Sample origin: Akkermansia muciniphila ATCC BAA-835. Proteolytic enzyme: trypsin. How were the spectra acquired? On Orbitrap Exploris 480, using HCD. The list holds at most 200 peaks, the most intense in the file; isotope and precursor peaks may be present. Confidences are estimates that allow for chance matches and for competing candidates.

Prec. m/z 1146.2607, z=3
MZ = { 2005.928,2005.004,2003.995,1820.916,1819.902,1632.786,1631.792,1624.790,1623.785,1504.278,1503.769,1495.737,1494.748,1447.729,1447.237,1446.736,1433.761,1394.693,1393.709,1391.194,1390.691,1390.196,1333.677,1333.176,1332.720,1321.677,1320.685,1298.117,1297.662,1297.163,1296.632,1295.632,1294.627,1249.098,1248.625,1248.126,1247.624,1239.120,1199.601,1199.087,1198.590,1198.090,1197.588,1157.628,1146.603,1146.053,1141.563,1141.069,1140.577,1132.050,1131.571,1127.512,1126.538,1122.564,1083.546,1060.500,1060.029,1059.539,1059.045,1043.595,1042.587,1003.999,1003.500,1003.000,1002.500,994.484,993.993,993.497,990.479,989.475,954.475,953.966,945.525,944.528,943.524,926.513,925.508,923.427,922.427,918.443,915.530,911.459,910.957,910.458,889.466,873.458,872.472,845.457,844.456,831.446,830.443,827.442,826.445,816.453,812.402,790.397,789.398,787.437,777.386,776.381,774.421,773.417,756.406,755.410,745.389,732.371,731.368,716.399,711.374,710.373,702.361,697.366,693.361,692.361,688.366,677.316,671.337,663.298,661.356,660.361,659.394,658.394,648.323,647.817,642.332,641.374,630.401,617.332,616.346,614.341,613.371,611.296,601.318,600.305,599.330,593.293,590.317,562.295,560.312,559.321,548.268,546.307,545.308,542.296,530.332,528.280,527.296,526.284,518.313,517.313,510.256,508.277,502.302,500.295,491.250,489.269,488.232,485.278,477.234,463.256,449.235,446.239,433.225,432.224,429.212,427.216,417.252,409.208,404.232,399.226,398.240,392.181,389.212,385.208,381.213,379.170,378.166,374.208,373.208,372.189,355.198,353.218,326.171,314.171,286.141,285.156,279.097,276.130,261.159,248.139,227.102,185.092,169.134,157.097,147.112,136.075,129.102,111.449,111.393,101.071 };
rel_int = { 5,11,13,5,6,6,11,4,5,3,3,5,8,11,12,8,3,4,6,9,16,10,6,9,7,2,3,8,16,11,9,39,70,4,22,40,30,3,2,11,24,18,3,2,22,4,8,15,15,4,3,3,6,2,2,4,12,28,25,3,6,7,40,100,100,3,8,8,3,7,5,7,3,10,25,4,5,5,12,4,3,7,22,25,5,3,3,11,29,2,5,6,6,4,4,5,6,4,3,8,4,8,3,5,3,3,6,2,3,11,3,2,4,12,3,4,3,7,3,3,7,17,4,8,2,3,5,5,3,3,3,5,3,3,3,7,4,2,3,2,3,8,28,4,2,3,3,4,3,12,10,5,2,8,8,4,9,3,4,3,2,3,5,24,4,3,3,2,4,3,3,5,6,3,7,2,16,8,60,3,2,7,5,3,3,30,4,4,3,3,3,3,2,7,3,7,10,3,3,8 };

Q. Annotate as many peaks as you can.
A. imm Q = 101.071; a2 = 129.102; imm Y = 136.075; y1 = 147.112; b2 = 157.097; internal-PS = 185.092; internal-PE = 227.102; internal-FL = 261.159; internal-DY = 279.097; b3 = 285.156; internal-DAV = 286.141; internal-VVD = 314.171; internal-PVE = 326.171; y3-H2O = 355.198; y3 = 373.208; internal-YLP = 374.208; internal-VDY = 378.166; internal-VDY isotope = 379.170; internal-PSPV = 381.213; internal-DAVV = 385.208; internal-DYL = 392.181; internal-LDAV = 399.226; a4 = 404.232; internal-PVET = 427.216; b4 = 432.224; b4 isotope = 433.225; internal-VVDY = 477.234; y4 = 488.232; internal-FLLD = 489.269; internal-VDYL = 491.250; internal-QFLL = 502.302; internal-PSPVE = 510.256; a5 = 517.313; a5 isotope = 518.313; internal-PVETV = 526.284; b5-H2O = 527.296; b5-NH3 = 528.280; b5 = 545.308; b5 isotope = 546.307; y5 = 601.318; a6 = 630.401; b6-NH3 = 641.374; y12^2 = 647.817; y12^2 isotope = 648.323; b6 = 658.394; b6 isotope = 659.394; y6 = 702.361; b7-H2O = 755.410; b7 = 773.417; b7 isotope = 774.421; y7 = 789.398; y7 isotope = 790.397; y15^2 = 812.402; b8-H2O = 826.445; b8-H2O isotope = 827.442; b8 = 844.456; b8 isotope = 845.457; y17^2 = 910.458; y17^2 isotope = 910.957; y17^2 2nd isotope = 911.459; a9 = 915.530; y8 = 918.443; b9-H2O = 925.508; b9-H2O isotope = 926.513; b9 = 943.524; b9 isotope = 944.528; b9 2nd isotope = 945.525; y18^2 = 953.966; y18^2 isotope = 954.475; y9 = 989.475; y9 isotope = 990.479; y19-H2O^2 = 993.497; y19-H2O^2 isotope = 993.993; y19^2 = 1002.500; y19^2 isotope = 1003.000; y19^2 2nd isotope = 1003.500; y19^2 3rd isotope = 1003.999; b10 = 1042.587; b10 isotope = 1043.595; y20^2 = 1059.045; y20^2 isotope = 1059.539; y10 = 1126.538; y21-H2O^2 = 1131.571; y21-NH3^2 = 1132.050; y21^2 = 1140.577; b11 = 1157.628; y11 = 1197.588; y22^2 = 1198.090; y22^2 isotope = 1198.590; y22^2 2nd isotope = 1199.087; y23-NH3^2 = 1239.120; y23^2 = 1247.624; y23^2 isotope = 1248.126; y23^2 2nd isotope = 1248.625; y12 = 1294.627; y12 isotope = 1295.632; y12 2nd isotope = 1296.632; y24^2 = 1297.163; y24^2 isotope = 1297.662; b12 = 1320.685; b12 isotope = 1321.677; y26^2 = 1390.196; y26^2 isotope = 1390.691; y26^2 2nd isotope = 1391.194; y13 = 1393.709; b13 = 1433.761; y27^2 = 1446.736; y27^2 isotope = 1447.237; y27^2 2nd isotope = 1447.729; y14 = 1494.748; y15 = 1623.785; y15 isotope = 1624.790; y17 = 1819.902; y17 isotope = 1820.916; y19 = 2003.995; y19 isotope = 2005.004

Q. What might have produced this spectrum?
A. GVQFLLDAVVDYLPSPVETVPAHAESTLDPEK [0.99]